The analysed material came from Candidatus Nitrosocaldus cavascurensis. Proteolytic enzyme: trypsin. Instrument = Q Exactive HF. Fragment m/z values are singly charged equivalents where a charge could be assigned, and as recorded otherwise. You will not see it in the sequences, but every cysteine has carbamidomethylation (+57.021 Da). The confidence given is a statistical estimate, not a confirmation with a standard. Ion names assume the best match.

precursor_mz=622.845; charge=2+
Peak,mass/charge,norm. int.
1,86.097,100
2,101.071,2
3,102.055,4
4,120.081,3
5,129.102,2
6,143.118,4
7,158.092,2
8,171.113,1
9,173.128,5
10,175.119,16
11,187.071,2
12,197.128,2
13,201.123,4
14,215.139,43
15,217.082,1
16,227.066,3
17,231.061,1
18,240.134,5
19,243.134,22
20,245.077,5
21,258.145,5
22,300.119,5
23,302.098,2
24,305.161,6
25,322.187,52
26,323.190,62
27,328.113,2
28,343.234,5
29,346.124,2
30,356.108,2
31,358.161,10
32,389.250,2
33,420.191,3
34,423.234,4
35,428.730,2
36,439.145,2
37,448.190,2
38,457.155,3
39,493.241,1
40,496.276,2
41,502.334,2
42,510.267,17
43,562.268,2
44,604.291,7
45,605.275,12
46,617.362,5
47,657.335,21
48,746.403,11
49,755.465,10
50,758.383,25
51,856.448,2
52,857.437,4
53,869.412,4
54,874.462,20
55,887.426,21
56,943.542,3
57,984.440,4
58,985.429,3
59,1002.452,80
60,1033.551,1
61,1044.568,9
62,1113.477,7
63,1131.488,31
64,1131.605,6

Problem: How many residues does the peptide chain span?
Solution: 11 residues in total.

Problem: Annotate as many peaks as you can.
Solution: 175.119 -> y1 | 389.250 -> y3 | 502.334 -> y4 | 617.362 -> y5 | 746.403 -> y6 | 874.462 -> y7 | 1044.568 -> y9 | 1131.605 -> y10 | 201.123 -> b2 | 258.145 -> b3 | 856.448 -> b8 | 158.092 -> y1-NH3 | 857.437 -> y7-NH3 | 428.730 -> y7-H2O^2 | 240.134 -> b3-H2O | 173.128 -> a2 | 358.161 -> internal EDI | 86.097 -> immonium L/I | 101.071 -> immonium Q | 102.055 -> immonium E

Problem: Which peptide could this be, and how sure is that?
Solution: ISGIQEDITLR
Chance of being right: 99%
Close rivals: none found

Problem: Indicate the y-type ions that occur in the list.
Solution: y1, y3, y4, y5, y6, y7, y9 and y10.

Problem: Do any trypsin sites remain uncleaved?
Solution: None present.